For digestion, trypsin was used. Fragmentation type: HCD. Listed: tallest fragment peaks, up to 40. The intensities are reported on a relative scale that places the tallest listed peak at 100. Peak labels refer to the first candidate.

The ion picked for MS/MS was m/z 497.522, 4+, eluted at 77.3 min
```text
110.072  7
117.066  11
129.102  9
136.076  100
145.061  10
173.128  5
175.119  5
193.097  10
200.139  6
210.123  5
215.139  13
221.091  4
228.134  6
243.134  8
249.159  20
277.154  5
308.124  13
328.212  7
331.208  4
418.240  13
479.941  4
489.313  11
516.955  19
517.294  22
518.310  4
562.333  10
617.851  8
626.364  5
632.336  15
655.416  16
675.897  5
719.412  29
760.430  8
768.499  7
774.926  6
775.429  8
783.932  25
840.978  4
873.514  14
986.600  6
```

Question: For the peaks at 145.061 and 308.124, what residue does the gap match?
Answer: Between the peaks lies a gap of 163.063, matching tyrosine (Y), for which the residue mass is 163.063.

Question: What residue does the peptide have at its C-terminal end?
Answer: The residue is arginine (R).

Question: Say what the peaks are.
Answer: 175.119 is y1 +R | 331.208 is y3 +GV | 418.240 is y4 +S | 632.336 is y6 +DV | 760.430 is y7 +K | 873.514 is y8 +L | 986.600 is y9 +I | 562.333 is y10++ +H | 626.364 is y11++ +Q | 675.897 is y12++ +V | 719.412 is y13++ +S | 479.941 is y13+++ | 783.932 is y14++ +E | 145.061 is b2 +SG | 308.124 is b3 +Y | 617.851 is y11-NH3++ | 774.926 is y14-H2O++ | 117.066 is a2 | 193.097 is internal-GY-CO | 200.139 is internal-VQ-CO | 215.139 is internal-IE-CO | 221.091 is internal-GY | 228.134 is internal-VQ | 243.134 is internal-IE | 249.159 is internal-YI-CO | 277.154 is internal-YI | 110.072 is imm. H | 136.076 is imm. Y | 775.429 is y14-H2O++ isotope

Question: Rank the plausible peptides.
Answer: SGYIESVQHILKDVSGVR (0.99)

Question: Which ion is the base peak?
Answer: mz=136.076; ion=imm. Y; description=the immonium ion of tyrosine

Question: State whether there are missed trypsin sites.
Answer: Number missed: 1, directly after K12.

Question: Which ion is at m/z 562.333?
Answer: m/z 562.333 is due to y10++, that is, the last 10 residues (HILKDVSGVR), charge 2+.

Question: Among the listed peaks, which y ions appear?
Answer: y1, y3, y4, y6, y7, y8, y9, y10, y11, y12, y13 and y14.